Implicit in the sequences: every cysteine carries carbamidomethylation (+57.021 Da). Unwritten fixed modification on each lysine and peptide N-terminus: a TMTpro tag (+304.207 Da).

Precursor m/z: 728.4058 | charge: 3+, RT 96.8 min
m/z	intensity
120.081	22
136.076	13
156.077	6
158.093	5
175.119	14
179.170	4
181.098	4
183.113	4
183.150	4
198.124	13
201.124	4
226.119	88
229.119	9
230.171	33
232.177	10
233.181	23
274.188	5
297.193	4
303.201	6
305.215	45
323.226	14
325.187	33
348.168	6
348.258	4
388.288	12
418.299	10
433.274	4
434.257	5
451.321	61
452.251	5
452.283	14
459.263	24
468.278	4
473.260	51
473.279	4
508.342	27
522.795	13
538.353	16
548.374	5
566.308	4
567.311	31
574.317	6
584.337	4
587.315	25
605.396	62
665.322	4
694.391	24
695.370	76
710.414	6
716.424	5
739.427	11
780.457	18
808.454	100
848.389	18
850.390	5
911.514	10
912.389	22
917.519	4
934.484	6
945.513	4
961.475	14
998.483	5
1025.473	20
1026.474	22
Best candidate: FDQLHVEVTASNSK (firm)
PTMs: only the fixed ones
Monoisotopic mass: 2182.1879 Da
Cleavages seen: 11 of 13
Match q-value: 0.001
Source protein: Inter-alpha-trypsin inhibitor heavy chain 5 (Itih5, M0RAR2)
Protein positions: 567-580
Order not shown by the fragments: T9-A10, S11-N12
Explained peaks:
m/z 120.081: imm F
m/z 305.215: cleaved tag
m/z 451.321: y1
m/z 452.283: b1
m/z 473.260: b5^2
m/z 522.795: b6^2
m/z 538.353: y2
m/z 567.311: b2
m/z 587.315: b7^2
m/z 695.370: b3
m/z 739.427: y4
m/z 780.457: a4
m/z 808.454: b4
m/z 911.514: y6
m/z 917.519: a5
m/z 945.513: b5

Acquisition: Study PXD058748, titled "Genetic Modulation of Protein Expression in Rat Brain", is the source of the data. Origin (species): Rattus norvegicus. Conditions of this sample: material: whole brain. Proteolysis was carried out with trypsin. These are HCD spectra acquired on Orbitrap Fusion.